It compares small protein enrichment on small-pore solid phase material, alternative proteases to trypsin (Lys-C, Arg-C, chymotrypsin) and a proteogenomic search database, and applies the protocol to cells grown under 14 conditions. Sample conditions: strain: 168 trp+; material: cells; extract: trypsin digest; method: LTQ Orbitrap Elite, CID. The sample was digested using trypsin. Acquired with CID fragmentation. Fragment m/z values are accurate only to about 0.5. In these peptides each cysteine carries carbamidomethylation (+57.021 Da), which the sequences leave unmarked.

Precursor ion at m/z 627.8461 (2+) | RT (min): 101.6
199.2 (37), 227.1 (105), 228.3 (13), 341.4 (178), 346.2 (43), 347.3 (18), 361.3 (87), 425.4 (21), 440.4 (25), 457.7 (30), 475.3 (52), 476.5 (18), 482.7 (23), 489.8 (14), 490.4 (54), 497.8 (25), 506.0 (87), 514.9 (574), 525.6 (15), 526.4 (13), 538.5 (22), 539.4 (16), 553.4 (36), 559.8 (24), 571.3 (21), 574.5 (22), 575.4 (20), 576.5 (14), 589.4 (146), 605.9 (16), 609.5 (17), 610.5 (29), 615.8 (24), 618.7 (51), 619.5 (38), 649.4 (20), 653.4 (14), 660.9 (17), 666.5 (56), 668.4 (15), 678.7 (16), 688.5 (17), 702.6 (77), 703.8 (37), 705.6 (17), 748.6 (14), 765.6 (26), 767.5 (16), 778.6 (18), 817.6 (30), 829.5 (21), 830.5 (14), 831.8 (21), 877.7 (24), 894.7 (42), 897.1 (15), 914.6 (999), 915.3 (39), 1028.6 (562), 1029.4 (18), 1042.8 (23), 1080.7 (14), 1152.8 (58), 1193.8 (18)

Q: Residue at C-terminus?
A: R = arginine.

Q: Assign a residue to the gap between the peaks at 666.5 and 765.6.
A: gap=99.1; residue=valine (V); residue mass=99.1

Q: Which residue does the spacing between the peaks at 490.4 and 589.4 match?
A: The gap is 99.0, which matches valine (V), residue mass 99.1.

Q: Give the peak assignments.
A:
199.2: a2
227.1: b2
341.4: b3
361.3: y2
490.4: y3
506.0: y8-H2O^2
514.9: y8^2
553.4: b5
589.4: y4
649.4: b6-NH3
666.5: b6
702.6: y5
703.8: y5 isotope
765.6: b7
817.6: y6
877.7: b8-NH3
894.7: b8
914.6: y7
1028.6: y8

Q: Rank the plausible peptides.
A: LLNPDIVEWR (confidence 0.99)